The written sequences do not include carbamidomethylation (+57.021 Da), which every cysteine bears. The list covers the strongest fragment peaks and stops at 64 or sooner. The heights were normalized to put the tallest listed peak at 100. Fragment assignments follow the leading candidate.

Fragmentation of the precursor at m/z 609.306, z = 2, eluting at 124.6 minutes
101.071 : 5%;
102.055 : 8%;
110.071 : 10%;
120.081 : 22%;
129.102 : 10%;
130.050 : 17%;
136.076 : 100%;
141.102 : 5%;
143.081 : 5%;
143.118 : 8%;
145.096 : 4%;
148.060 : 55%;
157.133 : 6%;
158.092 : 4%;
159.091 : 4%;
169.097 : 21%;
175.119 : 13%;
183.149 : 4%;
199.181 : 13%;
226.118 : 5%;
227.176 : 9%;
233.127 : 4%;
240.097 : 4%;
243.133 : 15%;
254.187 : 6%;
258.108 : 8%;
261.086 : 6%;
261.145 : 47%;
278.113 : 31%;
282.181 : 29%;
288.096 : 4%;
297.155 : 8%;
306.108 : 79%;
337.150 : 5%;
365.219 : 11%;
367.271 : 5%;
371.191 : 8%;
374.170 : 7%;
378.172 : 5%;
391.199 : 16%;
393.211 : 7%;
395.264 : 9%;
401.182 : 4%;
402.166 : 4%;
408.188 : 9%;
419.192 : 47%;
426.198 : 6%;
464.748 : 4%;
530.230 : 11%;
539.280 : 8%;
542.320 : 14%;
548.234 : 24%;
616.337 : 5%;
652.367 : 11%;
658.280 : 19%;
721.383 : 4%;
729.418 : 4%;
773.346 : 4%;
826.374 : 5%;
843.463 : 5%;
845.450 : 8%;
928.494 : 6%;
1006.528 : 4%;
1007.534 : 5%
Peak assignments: 101.071 [Q immonium]; 102.055 [E immonium]; 130.050 [y1-H2O]; 136.076 [Y immonium]; 141.102 [int PA-CO]; 148.060 [y1]; 169.097 [int PA]; 199.181 [int IL-CO]; 226.118 [int QP]; 227.176 [int IL]; 240.097 [int EQ-H2O]; 243.133 [y2-H2O]; 258.108 [int EQ]; 261.145 [y2]; 278.113 [a2]; 282.181 [int PAI]; 288.096 [b2-H2O]; 297.155 [int QPA]; 306.108 [b2]; 371.191 [int LEQ]; 391.199 [a3]; 395.264 [int PAIL]; 401.182 [b3-H2O]; 402.166 [b3-NH3]; 419.192 [b3]; 426.198 [int EQPA]; 530.230 [b4-H2O]; 542.320 [y5]; 548.234 [b4]; 652.367 [y6-H2O]; 658.280 [b5-H2O]; 773.346 [b6]; 826.374 [b7-H2O]
First choice: (+27.99)-NYLEQPAILE, 85%
Monoisotopic mass: 1216.5976 Da
Explained intensity: 76%
Bond coverage: 7 of 9
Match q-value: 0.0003
Source protein: Isoform 2 of Sarcoplasmic/endoplasmic reticulum calcium ATPase 2 (Atp2a2, O55143-2)
Position in protein: 989-998
Species: Mus musculus
Order not fixed by the main ion series: N1-Y2, A7-I8

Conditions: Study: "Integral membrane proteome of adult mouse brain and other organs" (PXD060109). The material is from Mus musculus. Sample details: genotype: wild type; material: heart; extract: integral membrane fraction (carbonate-extracted); time: adult. Digestion of the proteins employed trypsin.